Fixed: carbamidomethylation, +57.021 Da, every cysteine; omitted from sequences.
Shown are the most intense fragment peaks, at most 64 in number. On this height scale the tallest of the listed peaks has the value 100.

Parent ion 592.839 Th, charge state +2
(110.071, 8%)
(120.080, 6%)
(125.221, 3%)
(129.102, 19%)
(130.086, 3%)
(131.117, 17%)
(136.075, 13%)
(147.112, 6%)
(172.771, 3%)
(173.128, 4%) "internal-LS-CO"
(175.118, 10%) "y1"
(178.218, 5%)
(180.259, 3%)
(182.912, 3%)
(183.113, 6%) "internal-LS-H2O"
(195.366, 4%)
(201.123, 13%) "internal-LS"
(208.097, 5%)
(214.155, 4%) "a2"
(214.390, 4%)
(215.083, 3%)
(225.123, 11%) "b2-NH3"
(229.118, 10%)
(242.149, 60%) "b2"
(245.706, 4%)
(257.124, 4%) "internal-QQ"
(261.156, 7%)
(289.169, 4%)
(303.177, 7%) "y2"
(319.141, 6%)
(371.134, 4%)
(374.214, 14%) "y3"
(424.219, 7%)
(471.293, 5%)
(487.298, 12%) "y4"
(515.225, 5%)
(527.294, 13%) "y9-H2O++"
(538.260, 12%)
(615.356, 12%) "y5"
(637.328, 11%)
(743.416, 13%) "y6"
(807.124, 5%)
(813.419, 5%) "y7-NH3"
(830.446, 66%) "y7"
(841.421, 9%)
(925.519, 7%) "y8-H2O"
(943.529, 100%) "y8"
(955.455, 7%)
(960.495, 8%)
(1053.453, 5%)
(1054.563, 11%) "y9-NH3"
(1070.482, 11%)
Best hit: IQLSQQLAQR [99%]
Calculated monoisotopic mass: 1183.6673 Da | Share of listed intensity explained: 62% | Bonds covered: 8 of 9 | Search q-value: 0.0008 | Neutral mass: 1183.663 Da | Termini: one end was not made by the enzyme | Order not shown by the fragments: I1-Q2

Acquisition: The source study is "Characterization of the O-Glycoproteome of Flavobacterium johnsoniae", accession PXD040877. Species of origin: Flavobacterium johnsoniae UW101. Conditions of this sample: strain: UW101; extract: SDS-PAGE gel bands, trypsin digest. Protease for the digest: trypsin. The measurements were made on Orbitrap Fusion Lumos.